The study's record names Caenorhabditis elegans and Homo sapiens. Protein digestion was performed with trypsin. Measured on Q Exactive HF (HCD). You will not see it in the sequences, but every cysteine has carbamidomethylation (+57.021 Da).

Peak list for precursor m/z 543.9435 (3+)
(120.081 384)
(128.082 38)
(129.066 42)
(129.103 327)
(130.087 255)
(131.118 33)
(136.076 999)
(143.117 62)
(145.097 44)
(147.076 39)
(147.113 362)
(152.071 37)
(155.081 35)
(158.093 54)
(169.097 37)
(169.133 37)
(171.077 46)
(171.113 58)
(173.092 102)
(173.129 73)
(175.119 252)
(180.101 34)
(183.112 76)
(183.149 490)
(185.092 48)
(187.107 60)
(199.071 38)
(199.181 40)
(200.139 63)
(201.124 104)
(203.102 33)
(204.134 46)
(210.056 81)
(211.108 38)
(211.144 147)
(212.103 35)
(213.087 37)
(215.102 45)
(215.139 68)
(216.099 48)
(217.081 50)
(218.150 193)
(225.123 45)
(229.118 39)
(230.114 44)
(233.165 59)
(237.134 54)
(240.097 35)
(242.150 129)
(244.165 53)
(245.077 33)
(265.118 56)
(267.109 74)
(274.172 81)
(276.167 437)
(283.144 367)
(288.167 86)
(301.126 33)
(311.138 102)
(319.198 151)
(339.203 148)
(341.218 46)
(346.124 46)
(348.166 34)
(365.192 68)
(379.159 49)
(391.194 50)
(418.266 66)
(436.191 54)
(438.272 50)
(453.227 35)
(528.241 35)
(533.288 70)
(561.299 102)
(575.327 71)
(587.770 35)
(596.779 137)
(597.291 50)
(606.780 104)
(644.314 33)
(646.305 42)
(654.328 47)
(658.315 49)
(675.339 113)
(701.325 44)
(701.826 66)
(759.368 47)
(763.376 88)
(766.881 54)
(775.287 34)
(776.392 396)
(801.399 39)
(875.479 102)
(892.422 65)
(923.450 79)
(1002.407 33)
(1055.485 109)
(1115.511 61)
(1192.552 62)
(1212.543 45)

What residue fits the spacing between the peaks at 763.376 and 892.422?
Difference 129.046, in line with glutamate (E) (residue mass 129.043).

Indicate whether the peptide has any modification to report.
No modifications to list.

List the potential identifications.
PLQVHYETEDVTAK
Est. probability: 0.99
Other contenders: none

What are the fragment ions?
y1-H2O at 129.103, y1-NH3 at 130.087, immonium Y at 136.076, internal TA-CO at 145.097, y1 at 147.113, internal TA-H2O at 155.081, internal TA at 173.092, a2 at 183.149, internal DV-CO at 187.107, y2-H2O at 200.139, y2-NH3 at 201.124, b2 at 211.144, internal DV at 215.102, internal ED-CO at 217.081, y2 at 218.150, internal VH at 237.134, internal LQ at 242.150, internal ED at 245.077, b5++ at 288.167, y3 at 319.198, b3 at 339.203, internal LQV at 341.218, internal TED at 346.124, internal QVH at 365.192, y4 at 418.266, b4 at 438.272, y9++ at 528.241, y5 at 533.288, b5 at 575.327, y10-H2O++ at 587.770, y10++ at 596.779, b10++ at 606.780, y6-H2O at 644.314, y11++ at 646.305, y12-H2O++ at 701.325, y12-NH3++ at 701.826, y7 at 763.376, y13++ at 766.881, y8 at 892.422, y9 at 1055.485, y10 at 1192.552, b10 at 1212.543

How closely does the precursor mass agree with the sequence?
Taking 543.9421 as the calculated m/z, the error equals +2.5 ppm.

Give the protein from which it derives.
Calx-beta domain-containing protein (ncx-3, G5ECW0, Caenorhabditis elegans), residues 501 to 514.

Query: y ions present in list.
y1, y2, y3, y4, y5, y7, y8, y9, y10, y11 and y13.

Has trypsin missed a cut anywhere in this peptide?
No site was missed.